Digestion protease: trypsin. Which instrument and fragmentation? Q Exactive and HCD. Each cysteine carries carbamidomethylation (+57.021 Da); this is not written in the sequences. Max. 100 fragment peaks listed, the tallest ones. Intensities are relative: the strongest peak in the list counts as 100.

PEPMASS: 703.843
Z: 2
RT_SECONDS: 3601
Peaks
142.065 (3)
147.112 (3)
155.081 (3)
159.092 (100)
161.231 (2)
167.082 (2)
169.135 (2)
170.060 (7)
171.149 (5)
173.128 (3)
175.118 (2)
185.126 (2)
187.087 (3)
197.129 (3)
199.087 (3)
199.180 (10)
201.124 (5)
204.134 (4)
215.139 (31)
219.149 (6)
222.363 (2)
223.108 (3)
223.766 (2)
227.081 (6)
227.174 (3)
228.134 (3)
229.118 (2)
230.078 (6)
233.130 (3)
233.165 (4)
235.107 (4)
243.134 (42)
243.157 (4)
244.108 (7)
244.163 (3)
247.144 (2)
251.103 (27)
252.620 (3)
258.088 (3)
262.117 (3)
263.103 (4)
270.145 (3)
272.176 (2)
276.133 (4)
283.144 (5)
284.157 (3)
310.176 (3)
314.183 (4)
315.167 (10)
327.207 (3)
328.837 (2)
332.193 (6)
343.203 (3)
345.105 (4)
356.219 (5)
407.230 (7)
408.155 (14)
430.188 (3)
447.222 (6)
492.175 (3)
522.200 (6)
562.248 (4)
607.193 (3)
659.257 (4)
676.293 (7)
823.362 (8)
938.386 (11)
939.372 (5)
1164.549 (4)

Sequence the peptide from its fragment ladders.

With a charge of 2+, the precursor at m/z 703.843 amounts to 1405.671 Da as a neutral molecule.

y series, C-terminal end first, starting from the mass of water plus a proton (19.018):
y1 147.112: +128.094 = K
y2 204.134: +57.022 = G
y3 332.193: +128.059 = Q
y4 447.222: +115.029 = D
y5 562.248: +115.026 = D
y6 676.293: +114.045 = N
y7 823.362: +147.069 = F
y8 938.386: +115.024 = D
y10 1164.549: +226.163 = a gap consistent with L/I + L/I
Subtracting the last y ion from MH+: 242.13 = tentatively E + L/I, or K + N, order unknown

b ladder, starting at 1.007 for a proton, read from the N-terminus:
b2 243.134: +242.127 = tentatively E + L/I, or K + N, order unknown
b3 356.219: +113.085 = L/I

From b 356.219, y 938.386 and the neutral mass: 113.08 = L/I

Result: (242.127 Da)LLDFNDDQGK, incomplete where a mass is shown. Read L as L or I.

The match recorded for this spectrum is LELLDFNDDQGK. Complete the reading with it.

LE weighs 242.127, for the gap of 242.127.
The whole peptide comes to 1405.673 Da, against 1405.671 measured.

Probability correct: 99%
Fragment matches:
ion	m/z
y1	147.112
y2	204.134
a2	215.139
b2	243.134
y3-H2O	314.183
y3-NH3	315.167
y3	332.193
int. NDD	345.105
b3	356.219
y4-NH3	430.188
y4	447.222
int. DFND	492.175
y5	562.248
y6-NH3	659.257
y6	676.293
y7	823.362
y8	938.386
y10	1164.549